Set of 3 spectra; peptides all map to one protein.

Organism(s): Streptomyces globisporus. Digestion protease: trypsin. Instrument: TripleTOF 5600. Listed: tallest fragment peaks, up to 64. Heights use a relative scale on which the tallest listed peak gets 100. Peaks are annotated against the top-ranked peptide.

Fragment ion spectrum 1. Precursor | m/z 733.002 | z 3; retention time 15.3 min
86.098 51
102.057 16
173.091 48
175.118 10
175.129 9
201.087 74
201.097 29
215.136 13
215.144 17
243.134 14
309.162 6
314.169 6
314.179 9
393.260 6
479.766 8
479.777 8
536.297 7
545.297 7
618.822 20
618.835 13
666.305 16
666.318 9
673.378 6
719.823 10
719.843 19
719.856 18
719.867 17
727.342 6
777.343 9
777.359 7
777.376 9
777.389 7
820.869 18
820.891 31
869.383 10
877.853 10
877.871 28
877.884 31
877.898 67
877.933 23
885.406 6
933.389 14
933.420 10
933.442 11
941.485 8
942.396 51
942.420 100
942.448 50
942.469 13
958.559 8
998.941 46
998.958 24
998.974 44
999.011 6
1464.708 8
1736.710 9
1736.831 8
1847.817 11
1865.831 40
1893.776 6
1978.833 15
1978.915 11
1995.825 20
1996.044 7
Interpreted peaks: 175.118: y(1) +R, 545.297: y(4) +LQE, 958.559: y(7) +REK, 479.777: y(7)++, 618.822: y(9)++ +YD, 719.856: y(11)++ +SD, 777.359: y(12)++ +D, 820.869: y(13)++ +S, 877.898: y(14)++ +N, 942.420: y(15)++ +E, 998.958: y(16)++ +I, 666.305: y(16)+++, 201.087: b(2) +AE, 314.169: b(3) +I, 869.383: y(14)-NH3++, 1865.831: y(15)-H2O, 933.420: y(15)-H2O++, 1978.915: y(16)-H2O, 173.091: a(2), 727.342: precursor-NH3+++, 243.134: int(EI), 86.098: imm(L/I)
Peptide matches:
1. AEIENSDSDYDREKLQER (99%)

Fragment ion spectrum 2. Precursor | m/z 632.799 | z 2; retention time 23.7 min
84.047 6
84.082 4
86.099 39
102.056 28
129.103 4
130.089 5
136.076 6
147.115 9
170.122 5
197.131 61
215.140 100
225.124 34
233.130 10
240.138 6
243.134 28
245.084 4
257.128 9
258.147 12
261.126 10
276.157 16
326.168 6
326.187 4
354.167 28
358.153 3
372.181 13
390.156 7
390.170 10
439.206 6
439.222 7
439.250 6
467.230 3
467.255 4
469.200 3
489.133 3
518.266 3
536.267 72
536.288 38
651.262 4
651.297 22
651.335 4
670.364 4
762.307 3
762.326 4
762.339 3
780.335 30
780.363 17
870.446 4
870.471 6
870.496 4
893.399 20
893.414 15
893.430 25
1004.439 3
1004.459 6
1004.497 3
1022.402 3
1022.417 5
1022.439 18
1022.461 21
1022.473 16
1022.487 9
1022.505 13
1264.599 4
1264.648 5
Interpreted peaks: 147.115: y(1) +K, 276.157: y(2) +E, 439.222: y(3) +Y, 536.267: y(4) +P, 651.297: y(5) +D, 780.335: y(6) +E, 893.430: y(7) +L, 1022.473: y(8) +E, 243.134: b(2) +EI, 372.181: b(3) +E, 129.103: y(1)-H2O, 130.089: y(1)-NH3, 258.147: y(2)-H2O, 518.266: y(4)-H2O, 762.326: y(6)-H2O, 1004.459: y(8)-H2O, 225.124: b(2)-H2O, 354.167: b(3)-H2O, 467.255: b(4)-H2O, 102.056: a(1), 215.140: a(2), 1264.599: precursor, 233.130: int(PY-CO), 261.126: int(PY), 390.170: int(PYE), 84.082: imm(K-NH3), 86.099: imm(L/I), 136.076: imm(Y)
Peptide matches:
1. EIELEDPYEK (99%)

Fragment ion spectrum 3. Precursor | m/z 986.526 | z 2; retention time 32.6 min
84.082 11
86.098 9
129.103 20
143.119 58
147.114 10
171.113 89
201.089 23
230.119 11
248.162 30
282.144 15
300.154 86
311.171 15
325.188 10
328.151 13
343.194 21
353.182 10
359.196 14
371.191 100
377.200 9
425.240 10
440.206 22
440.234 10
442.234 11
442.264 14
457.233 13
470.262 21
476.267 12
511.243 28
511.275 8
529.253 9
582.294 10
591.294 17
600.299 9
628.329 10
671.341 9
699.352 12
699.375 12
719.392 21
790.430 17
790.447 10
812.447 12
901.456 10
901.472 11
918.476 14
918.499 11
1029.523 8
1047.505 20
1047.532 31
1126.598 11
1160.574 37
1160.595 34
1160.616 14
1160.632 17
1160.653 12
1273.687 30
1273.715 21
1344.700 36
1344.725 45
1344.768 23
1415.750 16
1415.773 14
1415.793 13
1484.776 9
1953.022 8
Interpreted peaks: 147.114: y(1) +K, 248.162: y(2) +T, 377.200: y(3) +E, 476.267: y(4) +V, 591.294: y(5) +D, 719.392: y(6) +K, 790.430: y(7) +A, 918.499: y(8) +Q, 1047.532: y(9) +E, 1160.616: y(10) +L, 1273.687: y(11) +L, 1344.725: y(12) +A, 1415.773: y(13) +A, 901.472: y(17)++, 171.113: b(2) +AV, 300.154: b(3) +E, 371.191: b(4) +A, 470.262: b(5) +V, 628.329: b(7) +SA, 699.375: b(8) +A, 812.447: b(9) +L, 129.103: y(1)-H2O, 359.196: y(3)-H2O, 901.456: y(8)-NH3, 1029.523: y(9)-H2O, 1484.776: y(14)-H2O, 282.144: b(3)-H2O, 353.182: b(4)-H2O, 143.119: a(2), 343.194: a(4), 442.264: a(5), 84.082: imm(K-NH3), 86.098: imm(L/I)
Peptide matches:
1. AVEAVSAALLEQAKDVETK (99%)

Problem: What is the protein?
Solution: Chaperonin GroEL (groL, A0A423V5M7).

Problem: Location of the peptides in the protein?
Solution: EIELEDPYEK (58-67), AVEAVSAALLEQAKDVETK (122-140), AEIENSDSDYDREKLQER (349-366).

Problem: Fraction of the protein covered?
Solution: The covered part amounts to 47 of 540 residues (9%).